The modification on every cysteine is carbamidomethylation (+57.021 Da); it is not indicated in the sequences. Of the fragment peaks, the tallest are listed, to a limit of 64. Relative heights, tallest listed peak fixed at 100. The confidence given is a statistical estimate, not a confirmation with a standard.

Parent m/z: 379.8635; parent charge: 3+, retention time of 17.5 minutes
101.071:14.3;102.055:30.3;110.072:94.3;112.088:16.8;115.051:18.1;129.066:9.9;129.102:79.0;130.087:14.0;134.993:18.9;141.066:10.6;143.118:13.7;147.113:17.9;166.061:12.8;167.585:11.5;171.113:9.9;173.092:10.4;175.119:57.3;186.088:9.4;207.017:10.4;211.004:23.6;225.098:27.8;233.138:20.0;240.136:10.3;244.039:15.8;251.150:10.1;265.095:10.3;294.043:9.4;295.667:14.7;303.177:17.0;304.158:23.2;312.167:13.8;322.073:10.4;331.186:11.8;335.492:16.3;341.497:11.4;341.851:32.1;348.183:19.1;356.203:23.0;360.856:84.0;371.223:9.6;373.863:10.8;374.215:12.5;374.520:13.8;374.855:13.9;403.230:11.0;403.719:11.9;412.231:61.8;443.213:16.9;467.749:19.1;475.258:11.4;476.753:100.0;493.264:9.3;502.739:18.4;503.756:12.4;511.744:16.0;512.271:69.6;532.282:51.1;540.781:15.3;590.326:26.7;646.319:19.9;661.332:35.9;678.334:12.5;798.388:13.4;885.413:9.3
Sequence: GGAEKNSYRR
Probability correct: 0.99
Other candidates: -
PTMs: none
Molecular formula: C46H76N18O16
Calculated monoisotopic mass: 1136.5687 Da
Error: +0.0 ppm
Species: Homo sapiens
Order not shown by the fragments: N6-R9
Identified fragments: {"102.06": "immonium E", "112.09": "immonium R-NH3", "115.05": "b2+", "175.12": "y1+", "186.09": "b3+", "341.85": "y8+++", "348.18": "y5++", "360.86": "y9+++", "373.86": "precursor-H2O+++", "403.23": "y6-H2O++", "403.72": "y6-NH3++", "412.23": "y6++", "467.75": "y7-H2O++", "476.75": "y7++", "503.76": "y8-NH3++", "512.27": "y8++", "540.78": "y9++", "678.33": "y5-NH3+"}

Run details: Taxonomy: Homo sapiens. Conditions of this sample: strain: HCC1143; material: cells; extract: HLA class I bound peptides (immunoprecipitation); method: Q Exactive. Peptide fragmentation: HCD.